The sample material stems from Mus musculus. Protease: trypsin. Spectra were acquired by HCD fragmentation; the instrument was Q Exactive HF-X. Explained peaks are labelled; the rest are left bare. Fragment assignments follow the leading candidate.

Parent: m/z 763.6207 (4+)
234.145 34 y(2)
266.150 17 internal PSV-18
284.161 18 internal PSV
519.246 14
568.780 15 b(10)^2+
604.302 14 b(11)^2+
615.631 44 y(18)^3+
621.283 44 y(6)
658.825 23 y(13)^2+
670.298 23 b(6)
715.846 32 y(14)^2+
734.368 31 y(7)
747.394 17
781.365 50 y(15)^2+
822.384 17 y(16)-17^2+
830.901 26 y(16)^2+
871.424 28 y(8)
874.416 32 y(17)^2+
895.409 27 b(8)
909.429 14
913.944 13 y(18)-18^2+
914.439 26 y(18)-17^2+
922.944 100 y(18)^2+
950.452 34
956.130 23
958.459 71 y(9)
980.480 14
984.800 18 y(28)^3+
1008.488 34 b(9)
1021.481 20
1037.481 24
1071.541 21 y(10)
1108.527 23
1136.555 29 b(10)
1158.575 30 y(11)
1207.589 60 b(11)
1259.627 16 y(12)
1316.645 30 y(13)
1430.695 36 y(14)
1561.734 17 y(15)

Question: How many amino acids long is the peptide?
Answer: It has 29 residues.

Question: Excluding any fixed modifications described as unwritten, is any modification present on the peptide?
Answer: Modifications to report: none.

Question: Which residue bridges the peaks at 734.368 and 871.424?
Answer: The gap amounts to 137.056; the matching residue is histidine (H) at residue mass 137.059.

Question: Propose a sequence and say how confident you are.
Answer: VSTMNHPQIQAPSVMNGTSLSHLSNGESK, 0.99

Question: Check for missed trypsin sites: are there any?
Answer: No site was missed.

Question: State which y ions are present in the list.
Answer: y2, y6, y7, y8, y9, y10, y11, y12, y13, y14, y15, y16, y17, y18 and y28.

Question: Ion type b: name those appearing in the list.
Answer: b6, b8, b9, b10 and b11.